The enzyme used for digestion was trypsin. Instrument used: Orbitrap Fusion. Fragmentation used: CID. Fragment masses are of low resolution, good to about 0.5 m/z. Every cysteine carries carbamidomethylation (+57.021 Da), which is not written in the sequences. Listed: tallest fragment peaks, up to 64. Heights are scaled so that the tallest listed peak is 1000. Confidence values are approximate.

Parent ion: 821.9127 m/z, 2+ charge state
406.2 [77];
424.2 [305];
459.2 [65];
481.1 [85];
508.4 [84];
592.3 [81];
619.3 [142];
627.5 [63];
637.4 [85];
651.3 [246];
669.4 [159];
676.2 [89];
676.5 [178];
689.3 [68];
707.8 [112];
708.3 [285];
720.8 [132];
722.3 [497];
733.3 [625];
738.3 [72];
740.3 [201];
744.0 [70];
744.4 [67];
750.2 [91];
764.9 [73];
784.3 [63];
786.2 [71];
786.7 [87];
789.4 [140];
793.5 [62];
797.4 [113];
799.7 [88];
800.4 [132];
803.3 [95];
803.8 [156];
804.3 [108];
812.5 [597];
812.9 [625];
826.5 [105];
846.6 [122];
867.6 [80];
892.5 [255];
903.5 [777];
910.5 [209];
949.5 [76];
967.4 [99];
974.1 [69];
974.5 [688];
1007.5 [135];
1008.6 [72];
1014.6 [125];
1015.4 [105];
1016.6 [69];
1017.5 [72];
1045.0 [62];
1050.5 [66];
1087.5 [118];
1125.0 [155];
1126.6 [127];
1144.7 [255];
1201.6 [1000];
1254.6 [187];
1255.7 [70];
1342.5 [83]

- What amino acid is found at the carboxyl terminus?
  That is lysine (K).

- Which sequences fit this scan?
  GGGGGGVGGLAGLGGGGGFGPK (prob. 99%)

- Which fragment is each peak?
  619.3: y7
676.5: y8
733.3: y9
846.6: y10
903.5: y11
974.5: y12
1087.5: y13
1144.7: y14
1201.6: y15
764.9: y20^2
793.5: y21^2
669.4: b10
740.3: b11
797.4: b12
910.5: b13
967.4: b14
424.2: b7-H2O
651.3: b10-H2O
722.3: b11-H2O
892.5: b13-H2O
949.5: b14-H2O
812.9: precursor-H2O^2